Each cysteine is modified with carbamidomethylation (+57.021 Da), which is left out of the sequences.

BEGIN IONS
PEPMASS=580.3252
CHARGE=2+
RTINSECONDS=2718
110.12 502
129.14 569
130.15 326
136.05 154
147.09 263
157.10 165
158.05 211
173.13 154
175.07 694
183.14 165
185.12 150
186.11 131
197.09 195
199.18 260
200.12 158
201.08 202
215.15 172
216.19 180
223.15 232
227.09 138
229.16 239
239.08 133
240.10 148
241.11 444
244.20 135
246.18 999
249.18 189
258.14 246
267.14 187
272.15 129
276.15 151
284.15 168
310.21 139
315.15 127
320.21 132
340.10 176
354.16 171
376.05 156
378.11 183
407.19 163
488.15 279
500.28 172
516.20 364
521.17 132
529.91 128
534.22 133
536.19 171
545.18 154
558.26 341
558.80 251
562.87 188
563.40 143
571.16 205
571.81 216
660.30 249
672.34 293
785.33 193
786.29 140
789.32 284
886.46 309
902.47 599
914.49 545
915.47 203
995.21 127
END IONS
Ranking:
1. TRLEATLEAR, 99%
Mods: none
Monoisotopic mass: 1158.6357 Da
Explained intensity: 39%
Bonds covered: 8 of 9
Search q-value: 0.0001
Residues the ladder does not order: A5-T6
Assignments: y2+ at 246.18, y1+ at 175.07, y8+ at 902.47, b8+ at 914.49, b2-NH3+ at 241.11, b6+ at 672.34, y7+ at 789.32, y4+ at 488.15, y6+ at 660.30, b2+ at 258.14, y1-NH3+ at 158.05, b8+ iso1 at 915.47, b7+ at 785.33, b4+ at 500.28, b3-NH3+ at 354.16, y1-H2O+ at 157.10, b2-H2O+ at 240.10, y9++ at 529.91

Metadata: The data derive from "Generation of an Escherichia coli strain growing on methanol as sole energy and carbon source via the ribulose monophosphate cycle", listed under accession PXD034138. The specimen is from Escherichia coli. Recorded for this sample: material: cells. The proteins underwent trypsin digestion. The mass spectrometer used for acquisition was Orbitrap Fusion Lumos. Fragments were measured at unit resolution, so match them within 0.5 m/z.